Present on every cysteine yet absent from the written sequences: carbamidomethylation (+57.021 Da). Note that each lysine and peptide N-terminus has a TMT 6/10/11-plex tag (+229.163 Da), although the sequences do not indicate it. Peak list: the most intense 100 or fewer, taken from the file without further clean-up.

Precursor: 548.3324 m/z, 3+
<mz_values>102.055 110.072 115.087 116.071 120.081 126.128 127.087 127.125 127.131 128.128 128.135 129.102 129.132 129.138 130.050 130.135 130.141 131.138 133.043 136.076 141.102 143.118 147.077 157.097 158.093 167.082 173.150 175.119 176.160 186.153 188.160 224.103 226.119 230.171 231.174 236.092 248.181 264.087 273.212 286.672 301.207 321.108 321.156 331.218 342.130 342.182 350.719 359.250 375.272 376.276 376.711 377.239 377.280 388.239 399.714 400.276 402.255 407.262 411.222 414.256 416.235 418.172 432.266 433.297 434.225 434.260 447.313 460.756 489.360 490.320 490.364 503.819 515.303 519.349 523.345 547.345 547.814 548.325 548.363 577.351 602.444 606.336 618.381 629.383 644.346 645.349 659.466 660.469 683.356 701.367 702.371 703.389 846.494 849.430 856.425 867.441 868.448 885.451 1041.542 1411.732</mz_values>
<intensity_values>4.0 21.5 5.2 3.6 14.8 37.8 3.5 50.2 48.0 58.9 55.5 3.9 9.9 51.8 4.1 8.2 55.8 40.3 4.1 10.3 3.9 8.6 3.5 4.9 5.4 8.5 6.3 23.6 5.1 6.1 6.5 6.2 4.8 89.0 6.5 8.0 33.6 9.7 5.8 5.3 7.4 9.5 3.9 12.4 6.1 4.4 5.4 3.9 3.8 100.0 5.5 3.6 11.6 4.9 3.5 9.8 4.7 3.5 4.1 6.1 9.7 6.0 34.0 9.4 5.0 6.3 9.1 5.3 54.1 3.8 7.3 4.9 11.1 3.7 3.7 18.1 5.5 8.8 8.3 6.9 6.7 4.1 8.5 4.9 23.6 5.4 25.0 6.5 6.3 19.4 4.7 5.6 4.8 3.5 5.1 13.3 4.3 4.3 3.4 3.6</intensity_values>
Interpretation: TTPDGPSVGLLK (99%)
Mods: only the fixed ones; Calculated mass: 1641.9707 Da; Bonds covered: 9 of 11; Observed mass: 1641.975 Da
Explained peaks:
376.276	y1
230.171	cleaved tag
128.128	reporter
130.141	reporter
128.135	reporter
489.360	y2
129.138	reporter
127.125	reporter
127.131	reporter
131.138	reporter
126.128	reporter
432.266	b2
659.466	y4
644.346	b4
701.367	b5
867.441	b7-H2O
331.218	b1
377.280	y1+i
129.132	reporter
130.135	reporter
490.364	y2+i
602.444	y3
231.174	cleaved tag+i
660.469	y4+i
683.356	b5-H2O
414.256	b2-H2O
645.349	b4+i
702.371	b5+i
885.451	b7
868.448	b7-H2O+i
359.250	y1-NH3
1041.542	b9

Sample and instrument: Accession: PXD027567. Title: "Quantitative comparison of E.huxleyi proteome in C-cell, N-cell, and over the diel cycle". Organism(s): Emiliania huxleyi. For digestion, trypsin was used. The fragmentation method was HCD, and the measurements were made on Q Exactive HF.